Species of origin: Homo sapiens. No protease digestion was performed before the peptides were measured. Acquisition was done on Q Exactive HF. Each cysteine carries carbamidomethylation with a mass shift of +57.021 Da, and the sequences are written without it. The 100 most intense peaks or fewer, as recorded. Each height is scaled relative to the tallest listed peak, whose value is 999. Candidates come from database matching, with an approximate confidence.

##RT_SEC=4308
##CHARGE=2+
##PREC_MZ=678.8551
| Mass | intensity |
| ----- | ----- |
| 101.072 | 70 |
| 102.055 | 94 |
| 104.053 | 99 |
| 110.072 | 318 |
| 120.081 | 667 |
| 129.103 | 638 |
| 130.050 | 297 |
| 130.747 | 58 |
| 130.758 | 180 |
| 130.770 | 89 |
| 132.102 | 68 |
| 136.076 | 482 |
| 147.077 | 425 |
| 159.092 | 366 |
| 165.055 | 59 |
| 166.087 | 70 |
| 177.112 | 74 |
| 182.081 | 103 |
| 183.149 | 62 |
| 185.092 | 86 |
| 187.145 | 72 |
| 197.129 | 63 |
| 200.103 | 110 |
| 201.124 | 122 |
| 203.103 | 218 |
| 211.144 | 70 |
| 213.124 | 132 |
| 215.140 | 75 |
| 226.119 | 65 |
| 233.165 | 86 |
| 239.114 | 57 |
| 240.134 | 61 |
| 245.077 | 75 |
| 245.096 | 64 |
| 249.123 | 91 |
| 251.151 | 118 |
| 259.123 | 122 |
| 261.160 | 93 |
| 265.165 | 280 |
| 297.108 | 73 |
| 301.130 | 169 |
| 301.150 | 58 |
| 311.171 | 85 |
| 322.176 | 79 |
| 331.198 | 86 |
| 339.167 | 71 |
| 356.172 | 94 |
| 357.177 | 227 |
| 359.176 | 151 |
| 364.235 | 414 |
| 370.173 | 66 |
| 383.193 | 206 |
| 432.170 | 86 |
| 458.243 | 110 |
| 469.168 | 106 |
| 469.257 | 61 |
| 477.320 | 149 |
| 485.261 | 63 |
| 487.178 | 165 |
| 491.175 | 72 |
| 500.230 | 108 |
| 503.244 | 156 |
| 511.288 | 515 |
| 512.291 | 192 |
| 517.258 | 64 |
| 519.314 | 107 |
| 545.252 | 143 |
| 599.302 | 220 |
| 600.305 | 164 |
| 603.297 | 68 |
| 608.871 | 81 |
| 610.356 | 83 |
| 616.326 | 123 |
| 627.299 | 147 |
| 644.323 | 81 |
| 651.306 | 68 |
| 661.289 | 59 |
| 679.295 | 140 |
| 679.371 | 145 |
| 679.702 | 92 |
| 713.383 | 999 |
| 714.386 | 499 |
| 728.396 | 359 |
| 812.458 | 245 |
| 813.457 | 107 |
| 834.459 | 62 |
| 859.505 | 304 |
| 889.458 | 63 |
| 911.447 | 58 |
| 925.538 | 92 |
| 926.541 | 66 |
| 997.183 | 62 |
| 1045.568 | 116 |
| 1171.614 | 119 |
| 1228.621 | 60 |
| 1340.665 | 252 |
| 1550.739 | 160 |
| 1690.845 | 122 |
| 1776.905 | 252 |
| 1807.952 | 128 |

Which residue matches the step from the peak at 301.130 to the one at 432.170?
Measured gap 131.040 versus residue mass 131.040: a match to methionine (M).

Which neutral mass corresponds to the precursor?
Mass (neutral) 1355.696 Da, computed as (m/z − 1.00728) × 2.

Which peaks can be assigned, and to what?
203.103 [y2], 331.198 [y3], 503.244 [y5], 616.326 [y6], 713.383 [y7], 812.458 [y8], 925.538 [y9], 301.130 [b3], 432.170 [b4], 545.252 [b5], 644.323 [b6], 185.092 [y2-18], 599.302 [y6-17], 517.258 [a5], 301.150 [int GDK], 359.176 [int GGML], 383.193 [int PIGD], 511.288 [int PIGDK], 104.053 [imm(M)], 159.092 [imm(W)], 512.291 [int PIGDK M+1], 600.305 [y6-17 M+1], 714.386 [y7 M+1], 813.457 [y8 M+1], 926.541 [y9 M+1]

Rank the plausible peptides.
1. WGGMLVPIGDKPS: secure

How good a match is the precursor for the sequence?
Since the calculated m/z is 678.8527, the error works out to +3.6 ppm.

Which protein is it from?
Sorting and assembly machinery component 50 homolog (SAMM50, Q9Y512), residues 319 to 331.

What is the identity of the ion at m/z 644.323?
m/z 644.323 = b6; the first 6 residues (WGGMLV), charge 1+.

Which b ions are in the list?
b3, b4, b5 and b6.